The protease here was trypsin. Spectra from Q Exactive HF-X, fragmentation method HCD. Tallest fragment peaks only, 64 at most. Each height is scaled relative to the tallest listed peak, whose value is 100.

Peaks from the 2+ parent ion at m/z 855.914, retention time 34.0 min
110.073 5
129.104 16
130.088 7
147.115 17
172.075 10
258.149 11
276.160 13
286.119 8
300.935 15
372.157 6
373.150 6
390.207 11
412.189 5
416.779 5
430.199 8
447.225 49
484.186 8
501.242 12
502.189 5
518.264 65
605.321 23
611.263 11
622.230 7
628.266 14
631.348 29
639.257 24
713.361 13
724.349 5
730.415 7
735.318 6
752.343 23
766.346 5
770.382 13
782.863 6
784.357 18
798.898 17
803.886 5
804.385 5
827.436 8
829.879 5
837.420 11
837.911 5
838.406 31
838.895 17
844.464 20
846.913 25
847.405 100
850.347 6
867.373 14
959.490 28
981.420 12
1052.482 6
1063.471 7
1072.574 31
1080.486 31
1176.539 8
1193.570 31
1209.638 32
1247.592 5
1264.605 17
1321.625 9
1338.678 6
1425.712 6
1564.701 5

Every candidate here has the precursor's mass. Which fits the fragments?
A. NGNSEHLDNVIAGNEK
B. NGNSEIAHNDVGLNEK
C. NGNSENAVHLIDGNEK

A, that is, NGNSEHLDNVIAGNEK. Matched b and y ions stand at 30 for A, 17 for B and 18 for C.

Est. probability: 0.99
Assigned peaks: 110.073 = imm(H), 129.104 = y1-H2O, 130.088 = y1-NH3, 147.115 = y1, 172.075 = b2, 258.149 = y2-H2O, 276.160 = y2, 286.119 = b3, 372.157 = int(AGNE), 373.150 = b4, 390.207 = y3, 430.199 = y4-NH3, 447.225 = y4, 484.186 = b5-H2O, 501.242 = y5-NH3, 502.189 = b5, 518.264 = y5, 605.321 = y11^2, 611.263 = a6, 622.230 = b6-NH3, 631.348 = y6, 639.257 = b6, 713.361 = y13^2, 724.349 = a7, 730.415 = y7, 735.318 = b7-NH3, 752.343 = b7, 770.382 = y14^2, 782.863 = b15^2, 798.898 = y15^2, 827.436 = y8-NH3, 844.464 = y8, 846.913 = precursor-H2O^2, 847.405 = precursor-NH3^2, 850.347 = b8-NH3, 867.373 = b8, 959.490 = y9, 981.420 = b9, 1063.471 = b10-NH3, 1072.574 = y10, 1080.486 = b10, 1176.539 = b11-NH3, 1193.570 = b11, 1209.638 = y11, 1247.592 = b12-NH3, 1264.605 = b12, 1321.625 = b13, 1338.678 = y12, 1425.712 = y13, 1564.701 = b15